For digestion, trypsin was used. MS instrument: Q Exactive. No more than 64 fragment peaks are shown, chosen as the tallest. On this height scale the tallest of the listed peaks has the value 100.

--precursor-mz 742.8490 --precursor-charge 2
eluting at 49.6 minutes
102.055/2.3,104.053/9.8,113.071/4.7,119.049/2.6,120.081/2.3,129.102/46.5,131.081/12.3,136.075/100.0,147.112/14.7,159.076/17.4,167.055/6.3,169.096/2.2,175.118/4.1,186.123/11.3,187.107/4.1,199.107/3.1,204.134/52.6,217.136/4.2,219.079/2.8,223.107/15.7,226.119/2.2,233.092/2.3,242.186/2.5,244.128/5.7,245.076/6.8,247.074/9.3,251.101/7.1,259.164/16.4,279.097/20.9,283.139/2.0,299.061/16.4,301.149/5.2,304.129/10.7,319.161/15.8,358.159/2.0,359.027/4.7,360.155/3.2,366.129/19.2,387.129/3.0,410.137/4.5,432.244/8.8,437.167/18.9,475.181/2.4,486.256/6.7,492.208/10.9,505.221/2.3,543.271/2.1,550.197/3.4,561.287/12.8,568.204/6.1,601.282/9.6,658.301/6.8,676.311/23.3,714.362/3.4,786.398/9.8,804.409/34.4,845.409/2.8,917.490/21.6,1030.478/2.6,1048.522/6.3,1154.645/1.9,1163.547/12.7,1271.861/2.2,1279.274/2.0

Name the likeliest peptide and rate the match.
1) ASYDMIKDELN[Deamidated]GK [99%]

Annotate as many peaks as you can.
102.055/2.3 [E immonium],104.053/9.8 [M immonium],113.071/4.7 [?],119.049/2.6 [?],120.081/2.3 [?],129.102/46.5 [y1-H2O],131.081/12.3 [a2],136.075/100.0 [Y immonium],147.112/14.7 [y1],159.076/17.4 [b2],167.055/6.3 [?],169.096/2.2 [?],175.118/4.1 [?],186.123/11.3 [y2-H2O],187.107/4.1 [y2-NH3],199.107/3.1 [?],204.134/52.6 [y2],217.136/4.2 [?],219.079/2.8 [internal DM-CO],223.107/15.7 [internal SY-CO],226.119/2.2 [?],233.092/2.3 [internal SY-H2O],242.186/2.5 [internal IK],244.128/5.7 [internal KD],245.076/6.8 [internal DE],247.074/9.3 [internal DM],251.101/7.1 [internal SY],259.164/16.4 [?],279.097/20.9 [internal YD],283.139/2.0 [?],299.061/16.4 [?],301.149/5.2 [y3-H2O],304.129/10.7 [b3-H2O],319.161/15.8 [y3],358.159/2.0 [internal DEL],359.027/4.7 [?],360.155/3.2 [?],366.129/19.2 [internal SYD],387.129/3.0 [?],410.137/4.5 [internal YDM],432.244/8.8 [y4],437.167/18.9 [b4],475.181/2.4 [?],486.256/6.7 [internal IKDE],492.208/10.9 [?],505.221/2.3 [?],543.271/2.1 [y5-H2O],550.197/3.4 [b5-H2O],561.287/12.8 [y5],568.204/6.1 [b5],601.282/9.6 [?],658.301/6.8 [y6-H2O],676.311/23.3 [y6],714.362/3.4 [?],786.398/9.8 [y7-H2O],804.409/34.4 [y7],845.409/2.8 [?],917.490/21.6 [y8],1030.478/2.6 [?],1048.522/6.3 [?],1154.645/1.9 [?],1163.547/12.7 [?],1271.861/2.2 [?],1279.274/2.0 [?]

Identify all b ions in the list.
b2, b4 and b5.

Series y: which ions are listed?
y1, y2, y3, y4, y5, y6, y7 and y8.

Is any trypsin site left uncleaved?
Cleavage was missed after K7, for a total of 1.

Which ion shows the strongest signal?
m/z 136.075 is labelled Y immonium, which refers to the immonium ion of tyrosine.